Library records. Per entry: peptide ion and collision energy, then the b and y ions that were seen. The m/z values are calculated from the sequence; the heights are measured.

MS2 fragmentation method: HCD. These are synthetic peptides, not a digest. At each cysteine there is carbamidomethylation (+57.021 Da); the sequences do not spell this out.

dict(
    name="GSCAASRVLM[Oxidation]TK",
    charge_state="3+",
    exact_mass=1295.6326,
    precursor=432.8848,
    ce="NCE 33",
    peaks={
    496.781: (100, "y9^2"),
    461.263: (57, "y8^2"),
    576.797: (43, "y10^2"),
    147.113: (30, "y1"),
    145.061: (23, "b2"),
    248.160: (21, "y2"),
    425.744: (15, "y7^2"),
    395.196: (8, "y3"),
    921.519: (4, "y8"),
    508.280: (4, "y4"),
    850.482: (3, "y7"),
    607.348: (2, "y5"),
    305.091: (2, "b3"),
    382.228: (2, "y6^2"),
    620.313: (1, "y11^2"),
    690.299: (1, "b7"),
    763.449: (1, "y6"),
    992.556: (1, "y9")
}
)

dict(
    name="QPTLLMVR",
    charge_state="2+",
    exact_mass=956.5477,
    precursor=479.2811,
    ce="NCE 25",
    peaks={
    518.312: (100, "y4"),
    405.228: (84, "y3"),
    732.444: (41, "y6"),
    274.187: (22, "y2"),
    631.396: (16, "y5"),
    175.119: (13, "y1"),
    366.725: (7, "y6^2"),
    415.252: (5, "y7^2"),
    226.119: (2, "b2"),
    829.496: (2, "y7"),
    316.202: (2, "y5^2"),
    783.443: (1, "b7"),
    259.660: (1, "y4^2")
}
)

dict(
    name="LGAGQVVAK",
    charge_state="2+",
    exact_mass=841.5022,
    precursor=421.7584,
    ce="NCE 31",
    peaks={
    729.425: (100, "y8"),
    171.113: (52, "b2"),
    147.113: (30, "y1"),
    672.404: (30, "y7"),
    601.367: (26, "y6"),
    317.218: (15, "y3"),
    242.150: (13, "b3"),
    218.150: (9, "y2"),
    416.287: (9, "y4"),
    301.187: (6, "y6^2")
}
)